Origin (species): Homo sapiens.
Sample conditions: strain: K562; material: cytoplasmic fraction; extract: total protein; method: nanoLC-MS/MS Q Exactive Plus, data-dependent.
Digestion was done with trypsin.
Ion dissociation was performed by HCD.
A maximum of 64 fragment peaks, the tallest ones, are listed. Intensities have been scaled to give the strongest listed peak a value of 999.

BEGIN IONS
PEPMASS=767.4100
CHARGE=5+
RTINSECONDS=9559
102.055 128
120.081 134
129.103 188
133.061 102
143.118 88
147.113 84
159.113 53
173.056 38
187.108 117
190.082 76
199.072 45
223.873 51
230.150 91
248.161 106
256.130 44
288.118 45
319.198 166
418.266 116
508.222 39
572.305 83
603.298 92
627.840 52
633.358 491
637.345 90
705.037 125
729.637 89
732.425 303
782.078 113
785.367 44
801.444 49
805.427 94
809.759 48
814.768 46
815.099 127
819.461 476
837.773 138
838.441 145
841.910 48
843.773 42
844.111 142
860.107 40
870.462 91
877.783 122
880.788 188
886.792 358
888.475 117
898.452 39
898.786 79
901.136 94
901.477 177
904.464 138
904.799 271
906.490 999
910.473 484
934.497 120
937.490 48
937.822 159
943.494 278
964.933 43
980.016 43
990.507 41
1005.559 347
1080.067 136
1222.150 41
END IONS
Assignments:
m/z 102.055: immonium E
m/z 129.103: y1-H2O
m/z 147.113: y1
m/z 159.113: int. SV-CO
m/z 187.108: int. SV
m/z 230.150: b2
m/z 248.161: y2
m/z 288.118: int. SEA
m/z 319.198: y3
m/z 418.266: y4
m/z 572.305: b5
m/z 627.840: b12-H2O 2+
m/z 633.358: y6
m/z 732.425: y7
m/z 801.444: y8-H2O
m/z 814.768: b23 3+
m/z 815.099: b23 3+ M+1
m/z 819.461: y8
m/z 838.441: y17 2+
m/z 843.773: b24 3+
m/z 886.792: b25 3+
m/z 888.475: y9-H2O
m/z 906.490: y9
m/z 910.473: b26 3+
m/z 943.494: b27 3+
m/z 980.016: b18 2+
m/z 1005.559: y10
Peptide matches: {"TKENVVQSVTSVAEKTKEQANAVSEAVVSSVNTVATK": 0.90}
PTMs: none | Chemical formula: C161H278N46O61 | Calculated mass: 3832.0066 Da | Error: +1.8 ppm | Intensity explained: 61% | Source protein: Gamma-synuclein (SNCG, O76070) | Protein positions: 44-80 | Protein's organism: Homo sapiens | Order taken from the database: T1-K2, E3-V5, V6-E18, Q19-A20, N21-V23, N32-T33